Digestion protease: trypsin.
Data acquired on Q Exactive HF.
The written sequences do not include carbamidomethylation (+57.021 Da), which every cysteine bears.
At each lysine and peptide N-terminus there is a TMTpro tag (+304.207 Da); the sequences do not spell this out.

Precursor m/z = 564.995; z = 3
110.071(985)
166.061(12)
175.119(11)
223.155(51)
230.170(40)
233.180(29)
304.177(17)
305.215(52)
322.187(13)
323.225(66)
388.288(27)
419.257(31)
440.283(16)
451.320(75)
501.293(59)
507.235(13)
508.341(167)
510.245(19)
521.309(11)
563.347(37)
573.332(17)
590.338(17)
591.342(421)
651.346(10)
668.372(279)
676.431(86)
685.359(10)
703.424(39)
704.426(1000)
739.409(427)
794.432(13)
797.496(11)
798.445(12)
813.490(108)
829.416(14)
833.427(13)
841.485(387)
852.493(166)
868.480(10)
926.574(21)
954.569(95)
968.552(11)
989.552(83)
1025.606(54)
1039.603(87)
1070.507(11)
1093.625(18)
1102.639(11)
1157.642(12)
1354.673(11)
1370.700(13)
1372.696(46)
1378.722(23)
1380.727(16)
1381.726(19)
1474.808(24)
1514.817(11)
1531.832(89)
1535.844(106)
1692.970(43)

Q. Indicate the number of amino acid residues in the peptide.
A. Residues: 10.

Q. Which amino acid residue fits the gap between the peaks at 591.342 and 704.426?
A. The two peaks differ by 113.084; this matches leucine or isoleucine (L/I), residue mass 113.084.

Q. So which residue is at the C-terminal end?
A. K = lysine.

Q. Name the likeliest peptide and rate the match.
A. NTALHLACGK (confidence 99%)

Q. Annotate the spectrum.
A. 110.071 immonium H, 305.215 intact tag, 322.187 int. ALH, 419.257 b1, 451.320 y1, 508.341 y2, 563.347 a3, 573.332 b3-H2O, 591.342 b3, 651.346 y3-NH3, 668.372 y3, 676.431 a4, 704.426 b4, 739.409 y4, 813.490 a5, 841.485 b5, 852.493 y5, 926.574 a6, 954.569 b6, 989.552 y6, 1025.606 b7, 1102.639 y7, 1692.970 parent

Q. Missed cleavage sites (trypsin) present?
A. It has none.

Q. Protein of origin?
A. Ankyrin repeat domain 28 (Ankrd28, A0A8I6APS9), residues 916 to 925 (shared; other genes: 1).

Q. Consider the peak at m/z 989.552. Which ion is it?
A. The ion at m/z 989.552 is y6, corresponding to the last 6 residues (HLACGK), charge 1+.

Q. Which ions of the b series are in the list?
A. b1, b3, b4, b5, b6 and b7.